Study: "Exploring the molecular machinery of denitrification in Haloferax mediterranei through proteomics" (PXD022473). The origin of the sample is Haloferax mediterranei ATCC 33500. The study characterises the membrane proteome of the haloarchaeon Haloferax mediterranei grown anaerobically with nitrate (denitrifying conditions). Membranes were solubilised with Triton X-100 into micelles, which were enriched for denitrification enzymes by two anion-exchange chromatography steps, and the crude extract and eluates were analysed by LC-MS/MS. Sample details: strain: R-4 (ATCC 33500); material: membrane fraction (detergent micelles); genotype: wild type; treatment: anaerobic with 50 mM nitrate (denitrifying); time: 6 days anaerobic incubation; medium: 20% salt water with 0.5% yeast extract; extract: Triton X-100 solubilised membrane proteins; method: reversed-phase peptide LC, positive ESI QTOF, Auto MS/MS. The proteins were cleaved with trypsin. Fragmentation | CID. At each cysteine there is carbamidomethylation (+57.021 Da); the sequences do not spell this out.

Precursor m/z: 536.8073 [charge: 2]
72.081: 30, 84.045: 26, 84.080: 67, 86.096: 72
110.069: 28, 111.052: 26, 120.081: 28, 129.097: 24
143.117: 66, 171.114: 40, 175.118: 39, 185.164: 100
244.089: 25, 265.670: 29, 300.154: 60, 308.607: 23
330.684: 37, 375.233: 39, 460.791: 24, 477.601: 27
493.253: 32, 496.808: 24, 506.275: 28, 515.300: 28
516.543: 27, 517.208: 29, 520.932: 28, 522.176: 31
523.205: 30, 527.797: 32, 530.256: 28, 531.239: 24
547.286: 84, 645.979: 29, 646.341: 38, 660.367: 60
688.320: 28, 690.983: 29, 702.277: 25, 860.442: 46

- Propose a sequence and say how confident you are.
  GIEIIGDVTR [0.99]

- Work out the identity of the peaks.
  72.081  immonium V
84.045  immonium E-H2O
86.096  immonium L/I
143.117  a2+
171.114  b2+
175.118  y1+
300.154  b3+
330.684  y6++
375.233  y3+
527.797  p-H2O++
530.256  y5-NH3+
547.286  y5+
660.367  y6+

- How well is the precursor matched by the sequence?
  Against the calculated m/z of 536.8035, the error is +7.1 ppm.

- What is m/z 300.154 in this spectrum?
  Identity of m/z 300.154: b3+ - the first 3 residues (GIE), charge 1+.

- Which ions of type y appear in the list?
  y1, y3, y5 and y6.